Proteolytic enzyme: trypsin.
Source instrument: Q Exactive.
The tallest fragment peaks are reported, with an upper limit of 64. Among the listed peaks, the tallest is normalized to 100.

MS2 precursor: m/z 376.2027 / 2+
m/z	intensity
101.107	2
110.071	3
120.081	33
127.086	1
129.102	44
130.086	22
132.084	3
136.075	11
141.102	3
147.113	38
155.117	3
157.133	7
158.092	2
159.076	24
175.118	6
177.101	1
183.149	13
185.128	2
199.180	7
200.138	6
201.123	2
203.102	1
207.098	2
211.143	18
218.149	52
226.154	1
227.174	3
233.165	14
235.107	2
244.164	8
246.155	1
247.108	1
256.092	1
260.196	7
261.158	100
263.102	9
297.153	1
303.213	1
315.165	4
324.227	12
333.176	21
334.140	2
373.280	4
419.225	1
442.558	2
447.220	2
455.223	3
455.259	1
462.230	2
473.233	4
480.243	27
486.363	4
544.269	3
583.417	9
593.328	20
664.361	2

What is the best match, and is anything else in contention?
SALFDAK (near certain, 99%)

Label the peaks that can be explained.
147.113 y1, 218.149 y2, 333.176 y3, 480.243 y4, 593.328 y5, 664.361 y6, 159.076 b2, 419.225 b4, 129.102 y1-H2O, 130.086 y1-NH3, 201.123 y2-NH3, 315.165 y3-H2O, 462.230 y4-H2O, 244.164 a3, 157.133 int(AL-CO), 185.128 int(AL), 233.165 int(LF-CO), 235.107 int(FD-CO), 261.158 int(LF), 263.102 int(FD), 334.140 int(FDA), 447.220 int(ALFD), 101.107 imm K, 120.081 imm F
Probable second peptide in the scan: KADTGAPLLIK/3 at m/z 376.23, with 200.138 b2, 260.196 y2, 373.280 y3, 473.233 b5, 486.363 y4, 544.269 b6, 583.417 y5